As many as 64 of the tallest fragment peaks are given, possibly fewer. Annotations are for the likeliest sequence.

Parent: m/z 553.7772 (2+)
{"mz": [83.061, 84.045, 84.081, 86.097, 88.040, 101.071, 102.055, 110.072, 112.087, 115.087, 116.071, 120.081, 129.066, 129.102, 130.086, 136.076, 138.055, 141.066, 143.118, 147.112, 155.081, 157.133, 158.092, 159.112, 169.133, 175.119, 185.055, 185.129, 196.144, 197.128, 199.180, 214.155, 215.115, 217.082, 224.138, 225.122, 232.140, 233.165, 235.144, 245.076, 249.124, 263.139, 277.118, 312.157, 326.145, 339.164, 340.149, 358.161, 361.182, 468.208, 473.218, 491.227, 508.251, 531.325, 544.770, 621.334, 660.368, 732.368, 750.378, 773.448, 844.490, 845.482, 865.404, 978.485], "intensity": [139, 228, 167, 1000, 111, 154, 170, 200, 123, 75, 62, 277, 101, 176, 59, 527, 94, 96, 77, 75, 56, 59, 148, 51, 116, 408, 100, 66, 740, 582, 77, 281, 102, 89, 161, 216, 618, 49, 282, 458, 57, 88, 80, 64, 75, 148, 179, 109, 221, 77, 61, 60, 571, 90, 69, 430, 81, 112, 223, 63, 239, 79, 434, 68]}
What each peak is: 84.045 immonium E-H2O; 86.097 immonium L/I; 88.040 immonium D; 101.071 a1; 102.055 immonium E; 112.087 immonium R-NH3; 120.081 immonium F; 158.092 y1-NH3; 175.119 y1; 214.155 a2; 215.115 y2-NH3; 217.082 DE-CO internal; 224.138 b2-H2O; 225.122 b2-NH3; 232.140 y2; 245.076 DE internal; 249.124 FE-CO internal; 277.118 FE internal; 339.164 b3-H2O; 340.149 b3-NH3; 358.161 LDE internal; 361.182 y3; 468.208 b4-H2O; 491.227 y4-NH3; 508.251 y4; 544.770 parent-H2O++; 621.334 y5; 732.368 y6-H2O; 750.378 y6; 865.404 y7; 978.485 y8
Leading candidate: QLDELFEGR
ID confidence: secure, 99%
Modified residues: none
Molecular formula: C48H75N13O17
Calculated mass: 1105.5404 Da
Mass error: -0.5 ppm
Matched intensity: 60%
Cleavages seen: 8 of 8
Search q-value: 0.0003
Measured neutral mass: 1105.540 Da

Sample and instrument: Organism of origin: Hyphomicrobium sp. MC8b. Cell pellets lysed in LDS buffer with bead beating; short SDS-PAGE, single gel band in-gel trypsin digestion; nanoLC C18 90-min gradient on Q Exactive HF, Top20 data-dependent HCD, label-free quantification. Digestion: trypsin. The instrument in this experiment was Q Exactive HF.